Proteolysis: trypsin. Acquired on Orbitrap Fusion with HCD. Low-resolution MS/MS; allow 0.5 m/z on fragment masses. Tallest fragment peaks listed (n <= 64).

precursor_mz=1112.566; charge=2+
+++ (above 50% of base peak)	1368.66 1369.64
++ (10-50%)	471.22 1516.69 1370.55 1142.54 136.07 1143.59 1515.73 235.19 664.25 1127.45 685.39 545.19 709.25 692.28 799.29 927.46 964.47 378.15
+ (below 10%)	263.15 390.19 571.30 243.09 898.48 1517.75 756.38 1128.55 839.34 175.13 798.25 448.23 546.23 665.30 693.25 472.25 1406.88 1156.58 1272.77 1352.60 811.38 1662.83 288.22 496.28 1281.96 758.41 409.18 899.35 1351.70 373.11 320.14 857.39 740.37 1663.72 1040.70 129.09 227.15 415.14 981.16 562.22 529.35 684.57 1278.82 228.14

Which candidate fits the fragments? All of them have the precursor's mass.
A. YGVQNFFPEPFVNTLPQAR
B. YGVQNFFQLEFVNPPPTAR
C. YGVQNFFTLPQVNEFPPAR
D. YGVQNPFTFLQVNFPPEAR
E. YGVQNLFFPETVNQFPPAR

It is A, YGVQNFFPEPFVNTLPQAR.

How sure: 99%
Marked peaks: 175.13 y1 | 471.22 y4 | 685.39 y6 | 799.29 y7 | 898.48 y8 | 1142.54 y10 | 1368.66 y12 | 1515.73 y13 | 758.41 y13 2+ | 1662.83 y14 | 320.14 b3 | 448.23 b4 | 562.22 b5 | 709.25 b6 | 1351.70 y12-NH3 | 545.19 b5-NH3 | 692.28 b6-NH3 | 839.34 b7-NH3 | 472.25 y4 isotope | 899.35 y8 isotope | 1369.64 y12 isotope | 1663.72 y14 isotope